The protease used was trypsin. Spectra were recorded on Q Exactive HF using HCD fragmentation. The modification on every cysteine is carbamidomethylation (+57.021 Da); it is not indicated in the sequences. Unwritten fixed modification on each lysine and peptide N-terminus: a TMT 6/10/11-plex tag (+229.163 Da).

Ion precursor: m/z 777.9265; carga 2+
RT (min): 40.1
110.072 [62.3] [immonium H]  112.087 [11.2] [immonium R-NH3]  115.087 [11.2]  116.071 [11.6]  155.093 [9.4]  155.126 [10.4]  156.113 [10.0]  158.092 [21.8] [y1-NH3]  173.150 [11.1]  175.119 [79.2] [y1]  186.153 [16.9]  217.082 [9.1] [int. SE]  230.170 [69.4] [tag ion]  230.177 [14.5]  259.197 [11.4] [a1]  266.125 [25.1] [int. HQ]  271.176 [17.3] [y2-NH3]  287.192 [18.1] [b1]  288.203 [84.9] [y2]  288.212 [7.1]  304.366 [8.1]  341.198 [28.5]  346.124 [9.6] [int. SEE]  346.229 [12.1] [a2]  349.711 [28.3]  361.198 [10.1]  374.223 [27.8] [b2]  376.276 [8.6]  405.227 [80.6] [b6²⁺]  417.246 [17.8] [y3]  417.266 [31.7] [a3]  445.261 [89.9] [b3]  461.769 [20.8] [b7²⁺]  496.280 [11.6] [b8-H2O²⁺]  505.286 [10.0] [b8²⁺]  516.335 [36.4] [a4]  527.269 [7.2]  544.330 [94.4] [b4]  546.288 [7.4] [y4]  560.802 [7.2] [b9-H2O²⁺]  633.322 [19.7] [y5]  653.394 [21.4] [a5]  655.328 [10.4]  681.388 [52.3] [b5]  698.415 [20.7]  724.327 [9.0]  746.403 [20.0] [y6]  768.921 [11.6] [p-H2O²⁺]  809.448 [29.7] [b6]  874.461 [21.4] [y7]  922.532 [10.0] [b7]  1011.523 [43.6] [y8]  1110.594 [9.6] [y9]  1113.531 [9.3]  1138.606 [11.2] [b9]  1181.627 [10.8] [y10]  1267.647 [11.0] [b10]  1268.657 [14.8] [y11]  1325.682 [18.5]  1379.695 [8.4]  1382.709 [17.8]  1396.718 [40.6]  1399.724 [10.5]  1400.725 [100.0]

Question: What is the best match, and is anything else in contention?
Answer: GSAVHQLSEELR
P(correct): 0.99